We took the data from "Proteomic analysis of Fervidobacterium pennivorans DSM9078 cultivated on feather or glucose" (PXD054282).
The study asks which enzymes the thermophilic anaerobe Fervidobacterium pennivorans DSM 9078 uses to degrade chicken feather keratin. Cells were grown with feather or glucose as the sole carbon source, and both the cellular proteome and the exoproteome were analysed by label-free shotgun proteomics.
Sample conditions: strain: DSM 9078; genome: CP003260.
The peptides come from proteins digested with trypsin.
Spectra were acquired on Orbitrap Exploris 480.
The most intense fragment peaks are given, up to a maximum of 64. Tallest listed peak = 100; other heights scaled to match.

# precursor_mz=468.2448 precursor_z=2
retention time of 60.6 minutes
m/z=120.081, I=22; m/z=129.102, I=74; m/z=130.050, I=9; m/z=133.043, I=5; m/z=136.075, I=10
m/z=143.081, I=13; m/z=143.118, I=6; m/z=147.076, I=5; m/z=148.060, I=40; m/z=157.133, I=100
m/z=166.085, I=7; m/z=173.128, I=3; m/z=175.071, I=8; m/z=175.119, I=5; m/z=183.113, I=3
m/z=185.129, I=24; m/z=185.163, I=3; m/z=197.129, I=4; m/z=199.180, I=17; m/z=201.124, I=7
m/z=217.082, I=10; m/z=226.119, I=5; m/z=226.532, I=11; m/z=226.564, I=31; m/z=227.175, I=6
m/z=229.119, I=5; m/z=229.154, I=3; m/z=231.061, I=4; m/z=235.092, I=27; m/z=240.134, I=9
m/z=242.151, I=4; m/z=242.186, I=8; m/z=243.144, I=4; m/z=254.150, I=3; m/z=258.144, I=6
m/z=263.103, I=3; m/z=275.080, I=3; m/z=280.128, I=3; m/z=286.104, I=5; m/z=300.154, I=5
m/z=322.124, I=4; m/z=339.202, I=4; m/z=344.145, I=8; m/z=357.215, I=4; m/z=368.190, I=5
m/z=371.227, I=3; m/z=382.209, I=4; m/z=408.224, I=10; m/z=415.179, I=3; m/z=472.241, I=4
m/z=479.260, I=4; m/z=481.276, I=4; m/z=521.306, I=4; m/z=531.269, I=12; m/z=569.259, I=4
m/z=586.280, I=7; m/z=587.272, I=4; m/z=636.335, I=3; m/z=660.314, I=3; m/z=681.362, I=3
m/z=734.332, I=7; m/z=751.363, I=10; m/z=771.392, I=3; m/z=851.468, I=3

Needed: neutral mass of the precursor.
934.475 Da [(m/z − 1.00728) × 2].

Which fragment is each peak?
166.085: y1, 280.128: y2, 408.224: y3, 521.306: y4, 636.335: y5, 751.363: y6, 185.129: b2, 300.154: b3, 415.179: b4, 263.103: y2-17, 734.332: y6-17, 157.133: a2, 344.145: internal LDD, 357.215: internal DLK, 472.241: internal DDLK, 120.081: Imm-F

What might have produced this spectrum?
1) ALDDLKNF [99%]

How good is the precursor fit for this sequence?
Since the calculated m/z is 468.2453, the error works out to -1.0 ppm.

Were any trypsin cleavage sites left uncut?
Missed after K6; count 1.

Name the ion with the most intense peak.
Peak m/z 157.133 -> a2: the first 2 residues (AL), charge 1+, minus CO.